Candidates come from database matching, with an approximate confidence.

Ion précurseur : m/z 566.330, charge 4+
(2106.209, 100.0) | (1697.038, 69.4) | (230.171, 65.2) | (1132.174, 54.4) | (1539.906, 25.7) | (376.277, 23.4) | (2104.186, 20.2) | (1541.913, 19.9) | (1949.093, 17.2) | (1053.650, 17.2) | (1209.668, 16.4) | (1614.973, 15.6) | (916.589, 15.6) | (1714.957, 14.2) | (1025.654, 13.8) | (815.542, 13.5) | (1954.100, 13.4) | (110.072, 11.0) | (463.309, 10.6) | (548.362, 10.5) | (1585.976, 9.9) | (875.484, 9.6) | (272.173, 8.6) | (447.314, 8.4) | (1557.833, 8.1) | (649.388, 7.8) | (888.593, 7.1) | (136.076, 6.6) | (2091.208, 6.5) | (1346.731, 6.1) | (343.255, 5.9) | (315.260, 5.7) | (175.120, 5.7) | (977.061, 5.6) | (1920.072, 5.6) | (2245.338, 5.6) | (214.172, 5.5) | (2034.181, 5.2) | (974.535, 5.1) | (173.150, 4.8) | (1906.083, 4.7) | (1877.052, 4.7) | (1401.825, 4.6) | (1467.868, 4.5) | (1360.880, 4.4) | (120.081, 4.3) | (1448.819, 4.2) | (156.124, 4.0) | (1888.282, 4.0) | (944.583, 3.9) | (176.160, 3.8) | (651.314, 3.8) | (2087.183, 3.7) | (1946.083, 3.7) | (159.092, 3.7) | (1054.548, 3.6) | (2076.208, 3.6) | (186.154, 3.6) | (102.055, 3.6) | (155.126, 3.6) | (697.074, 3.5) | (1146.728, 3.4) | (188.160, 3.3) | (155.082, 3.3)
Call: (tmt)-IK(tmt)SEHPGLSIGDTAK(tmt), carrying a sodium ion in place of a proton (+21.982 Da) at an undetermined site
Assignment confidence: about even
Annotated peaks:
(2106.209, 100.0) = none | (1697.038, 69.4) = none | (230.171, 65.2) = tag ion | (1132.174, 54.4) = none | (1539.906, 25.7) = none | (376.277, 23.4) = y1 | (2104.186, 20.2) = none | (1541.913, 19.9) = none | (1949.093, 17.2) = none | (1053.650, 17.2) = b5 | (1209.668, 16.4) = y10 | (1614.973, 15.6) = none | (916.589, 15.6) = b4 | (1714.957, 14.2) = b12 | (1025.654, 13.8) = a5 | (815.542, 13.5) = none | (1954.100, 13.4) = none | (110.072, 11.0) = imm(H) | (463.309, 10.6) = none | (548.362, 10.5) = y3 | (1585.976, 9.9) = none | (875.484, 9.6) = none | (272.173, 8.6) = none | (447.314, 8.4) = y2 | (1557.833, 8.1) = none | (649.388, 7.8) = none | (888.593, 7.1) = a4 | (136.076, 6.6) = none | (2091.208, 6.5) = none | (1346.731, 6.1) = y11 | (343.255, 5.9) = b1 | (315.260, 5.7) = a1 | (175.120, 5.7) = none | (977.061, 5.6) = none | (1920.072, 5.6) = y14 | (2245.338, 5.6) = none | (214.172, 5.5) = none | (2034.181, 5.2) = none | (974.535, 5.1) = none | (173.150, 4.8) = none | (1906.083, 4.7) = none | (1877.052, 4.7) = none | (1401.825, 4.6) = none | (1467.868, 4.5) = none | (1360.880, 4.4) = none | (120.081, 4.3) = none | (1448.819, 4.2) = none | (156.124, 4.0) = none | (1888.282, 4.0) = none | (944.583, 3.9) = none | (176.160, 3.8) = none | (651.314, 3.8) = none | (2087.183, 3.7) = none | (1946.083, 3.7) = none | (159.092, 3.7) = none | (1054.548, 3.6) = none | (2076.208, 3.6) = none | (186.154, 3.6) = none | (102.055, 3.6) = imm(E) | (155.126, 3.6) = none | (697.074, 3.5) = none | (1146.728, 3.4) = none | (188.160, 3.3) = none | (155.082, 3.3) = none

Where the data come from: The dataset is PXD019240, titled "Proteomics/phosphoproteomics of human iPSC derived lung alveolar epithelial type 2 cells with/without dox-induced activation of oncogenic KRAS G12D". Source species: Homo sapiens. Recorded for this sample: strain: iPSC line with NKX2-1 GFP and SFTPC tdTomato reporters; material: iPSC-derived alveolar epithelial type 2 cells; genotype: doxycycline-inducible KRAS G12D in AAVS1; extract: whole proteome; tmt mix: doxycycline vs vehicle. Peptides were generated by digestion with trypsin. These spectra were measured on Q Exactive HF-X. Fragments with a clear isotope pattern were recalculated as singly charged ions.